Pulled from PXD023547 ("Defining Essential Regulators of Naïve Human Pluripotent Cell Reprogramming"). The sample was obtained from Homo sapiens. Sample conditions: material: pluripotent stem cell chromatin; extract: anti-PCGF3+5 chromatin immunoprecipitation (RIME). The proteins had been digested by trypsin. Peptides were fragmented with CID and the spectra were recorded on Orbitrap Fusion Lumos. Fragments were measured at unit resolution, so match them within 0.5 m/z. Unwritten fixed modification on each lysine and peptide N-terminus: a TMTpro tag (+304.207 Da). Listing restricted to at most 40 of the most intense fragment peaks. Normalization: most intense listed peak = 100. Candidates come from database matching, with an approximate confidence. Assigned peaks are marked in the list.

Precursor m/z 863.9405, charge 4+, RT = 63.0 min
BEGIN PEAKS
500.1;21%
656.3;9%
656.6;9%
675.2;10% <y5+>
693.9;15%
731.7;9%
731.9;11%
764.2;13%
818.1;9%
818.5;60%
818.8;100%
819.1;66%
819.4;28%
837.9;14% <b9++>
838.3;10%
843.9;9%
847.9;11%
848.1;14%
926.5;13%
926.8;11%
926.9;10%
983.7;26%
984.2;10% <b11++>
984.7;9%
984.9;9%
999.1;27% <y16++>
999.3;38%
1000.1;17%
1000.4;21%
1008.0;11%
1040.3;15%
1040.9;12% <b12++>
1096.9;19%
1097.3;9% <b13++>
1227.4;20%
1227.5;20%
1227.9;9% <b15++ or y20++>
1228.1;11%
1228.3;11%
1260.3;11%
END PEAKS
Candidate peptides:
- FNKDQQSAFYEILNM[Oxidation]PNLNEEQR (90%)
Modified residues: oxidation on M15; Formula: C139[13C]14H236N36[15N]4O48S; Calculated monoisotopic mass: 3451.7327 Da; Precursor mass error: +0.0 ppm; Share of listed intensity explained: 12%; Bond coverage: 6 of 22; Observed mass: 3451.733 Da